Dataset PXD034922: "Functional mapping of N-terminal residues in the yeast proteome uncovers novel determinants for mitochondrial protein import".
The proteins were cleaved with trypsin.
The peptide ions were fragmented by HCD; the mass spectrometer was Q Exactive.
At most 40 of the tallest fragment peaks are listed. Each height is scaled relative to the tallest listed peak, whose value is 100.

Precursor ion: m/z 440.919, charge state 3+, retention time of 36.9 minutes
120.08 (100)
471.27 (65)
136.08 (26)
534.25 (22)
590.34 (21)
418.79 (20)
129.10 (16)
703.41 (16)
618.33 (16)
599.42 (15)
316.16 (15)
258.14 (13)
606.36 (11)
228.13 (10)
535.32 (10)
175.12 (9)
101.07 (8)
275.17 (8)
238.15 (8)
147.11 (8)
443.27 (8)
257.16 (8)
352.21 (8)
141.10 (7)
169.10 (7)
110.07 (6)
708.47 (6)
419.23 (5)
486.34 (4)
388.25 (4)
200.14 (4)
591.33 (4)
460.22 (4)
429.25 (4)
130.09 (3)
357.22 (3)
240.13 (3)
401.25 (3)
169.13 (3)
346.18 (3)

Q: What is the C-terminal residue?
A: That is lysine (K).

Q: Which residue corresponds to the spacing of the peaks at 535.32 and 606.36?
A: A residue mass of 71.04, that of alanine (A), matches the observed gap of 71.04.

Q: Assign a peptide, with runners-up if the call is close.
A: RLSNFPAFIQK
Confidence in the match: firm, 99%

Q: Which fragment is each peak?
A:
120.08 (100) immonium F
471.27 (65) b4
136.08 (26) ?
534.25 (22) ?
590.34 (21) a5
418.79 (20) ?
129.10 (16) y1-H2O
703.41 (16) y6
618.33 (16) b5
599.42 (15) ?
316.16 (15) int(FPA)
258.14 (13) y2-NH3
606.36 (11) y5
228.13 (10) ?
535.32 (10) y4
175.12 (9) ?
101.07 (8) immonium Q
275.17 (8) y2
238.15 (8) ?
147.11 (8) y1
443.27 (8) a4
257.16 (8) y2-H2O
352.21 (8) y6++
141.10 (7) int(PA-CO)
169.10 (7) int(PA)
110.07 (6) ?
708.47 (6) ?
419.23 (5) ?
486.34 (4) ?
388.25 (4) y3
200.14 (4) ?
591.33 (4) ?
460.22 (4) ?
429.25 (4) int(PAFI)
130.09 (3) y1-NH3
357.22 (3) b3
240.13 (3) ?
401.25 (3) ?
169.13 (3) ?
346.18 (3) ?

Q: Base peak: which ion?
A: The peak at m/z 120.08 is the ion immonium F, which here means the immonium ion of phenylalanine.

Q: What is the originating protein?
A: Protein CMS1 (CMS1, Q07897), residues 147 to 157.

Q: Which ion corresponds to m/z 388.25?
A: The peak at m/z 388.25 is y3: the last 3 residues (IQK), charge 1+.